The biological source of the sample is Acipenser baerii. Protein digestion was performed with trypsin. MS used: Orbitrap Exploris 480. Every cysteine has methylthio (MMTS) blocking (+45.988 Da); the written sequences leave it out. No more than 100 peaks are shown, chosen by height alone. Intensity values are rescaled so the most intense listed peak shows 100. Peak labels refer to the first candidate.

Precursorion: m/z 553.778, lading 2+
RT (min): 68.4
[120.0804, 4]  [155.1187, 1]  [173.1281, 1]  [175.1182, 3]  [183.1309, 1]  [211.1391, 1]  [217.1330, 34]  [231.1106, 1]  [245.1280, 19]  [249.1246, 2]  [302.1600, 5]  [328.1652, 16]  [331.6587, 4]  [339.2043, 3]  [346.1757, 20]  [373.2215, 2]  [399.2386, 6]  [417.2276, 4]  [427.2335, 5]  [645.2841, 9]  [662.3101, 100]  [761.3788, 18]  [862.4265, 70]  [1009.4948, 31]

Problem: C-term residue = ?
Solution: Arginine, symbol R.

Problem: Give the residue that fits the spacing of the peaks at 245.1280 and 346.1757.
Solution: Taking the difference yields 101.0477, in agreement with threonine (T), residue mass 101.0477.

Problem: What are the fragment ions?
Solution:
mz,ion
175.1182,y(1)+ +R
662.3101,y(5)+
331.6587,y(5)++
761.3788,y(6)+ +V
862.4265,y(7)+ +T
1009.4948,y(8)+ +F
245.1280,b(2)+ +PF
346.1757,b(3)+ +T
645.2841,y(5)-NH3+
328.1652,b(3)-H2O+
427.2335,b(4)-H2O+
217.1330,a(2)+
231.1106,internal-FT-H2O
249.1246,internal-FT
339.2043,internal-PLQ
120.0804,imm. F

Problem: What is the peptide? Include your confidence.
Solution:
#1 PFTVPLQCR: confident

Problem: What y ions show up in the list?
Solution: y1, y5, y6, y7 and y8.

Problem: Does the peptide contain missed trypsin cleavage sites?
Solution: No.

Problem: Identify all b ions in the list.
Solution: b2 and b3.